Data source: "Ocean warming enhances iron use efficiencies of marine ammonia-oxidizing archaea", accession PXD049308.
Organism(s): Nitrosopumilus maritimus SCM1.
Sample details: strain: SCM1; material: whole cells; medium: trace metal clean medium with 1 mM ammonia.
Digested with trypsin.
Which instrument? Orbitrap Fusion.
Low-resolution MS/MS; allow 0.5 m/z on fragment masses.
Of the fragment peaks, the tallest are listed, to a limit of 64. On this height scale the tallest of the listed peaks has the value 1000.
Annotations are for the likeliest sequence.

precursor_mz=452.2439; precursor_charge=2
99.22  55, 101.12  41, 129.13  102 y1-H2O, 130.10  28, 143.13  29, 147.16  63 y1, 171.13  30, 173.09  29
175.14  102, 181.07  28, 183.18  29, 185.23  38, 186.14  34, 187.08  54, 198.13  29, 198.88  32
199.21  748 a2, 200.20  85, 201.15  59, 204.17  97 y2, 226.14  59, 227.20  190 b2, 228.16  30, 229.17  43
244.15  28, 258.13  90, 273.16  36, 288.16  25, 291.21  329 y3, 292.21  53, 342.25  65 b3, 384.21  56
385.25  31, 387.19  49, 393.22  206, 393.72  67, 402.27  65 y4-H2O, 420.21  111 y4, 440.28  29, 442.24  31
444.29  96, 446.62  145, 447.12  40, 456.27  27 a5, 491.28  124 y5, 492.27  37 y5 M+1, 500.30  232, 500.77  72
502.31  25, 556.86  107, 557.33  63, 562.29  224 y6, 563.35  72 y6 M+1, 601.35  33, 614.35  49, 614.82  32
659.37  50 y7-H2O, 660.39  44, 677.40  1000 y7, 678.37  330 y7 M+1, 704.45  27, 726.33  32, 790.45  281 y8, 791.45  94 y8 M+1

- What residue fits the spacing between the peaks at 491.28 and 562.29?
  Gap: 71.01 | Match: alanine (A) | Residue mass: 71.04

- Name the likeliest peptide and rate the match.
  1. LLDAAESGK (0.99)